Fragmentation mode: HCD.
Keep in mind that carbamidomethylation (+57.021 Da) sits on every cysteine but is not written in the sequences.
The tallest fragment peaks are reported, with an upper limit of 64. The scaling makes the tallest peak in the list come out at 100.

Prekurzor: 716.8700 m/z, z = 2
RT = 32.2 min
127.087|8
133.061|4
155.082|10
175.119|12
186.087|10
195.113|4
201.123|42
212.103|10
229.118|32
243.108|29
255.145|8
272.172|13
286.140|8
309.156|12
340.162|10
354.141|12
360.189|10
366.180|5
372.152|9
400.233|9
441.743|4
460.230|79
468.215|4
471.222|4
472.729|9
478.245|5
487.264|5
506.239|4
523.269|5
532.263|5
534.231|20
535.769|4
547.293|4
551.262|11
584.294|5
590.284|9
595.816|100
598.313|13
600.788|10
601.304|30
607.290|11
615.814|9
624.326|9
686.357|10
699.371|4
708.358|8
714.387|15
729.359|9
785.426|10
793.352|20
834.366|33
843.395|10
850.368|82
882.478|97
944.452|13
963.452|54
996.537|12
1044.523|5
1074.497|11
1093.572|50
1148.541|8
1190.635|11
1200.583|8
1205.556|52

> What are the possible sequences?
1) GGAGPPNPAINGSAPR (99%)

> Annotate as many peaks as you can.
m/z 595.82: y12^2
m/z 882.48: y9
m/z 1093.57: y11
m/z 601.30: y6
m/z 243.11: b4
m/z 534.23: b7-NH3
m/z 714.39: y7
m/z 272.17: y2
m/z 175.12: y1
m/z 996.54: y10
m/z 309.16: internal PPN
m/z 1190.64: y12
m/z 551.26: b7
m/z 155.08: internal GP
m/z 340.16: b5
m/z 186.09: b3
m/z 212.10: internal PN
m/z 785.43: y8
m/z 624.33: y13^2
m/z 615.81: y13-NH3^2
m/z 255.15: y2-NH3
m/z 127.09: internal GP-CO
m/z 708.36: precursor-NH3^2
m/z 487.26: y5
m/z 366.18: internal GPPN
m/z 547.29: y11^2
m/z 441.74: y9^2
m/z 195.11: internal PP

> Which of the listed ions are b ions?
b3, b4, b5 and b7.

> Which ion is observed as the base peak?
Peak at m/z 595.816, assigned y12^2: the last 12 residues (PPNPAINGSAPR), charge 2+.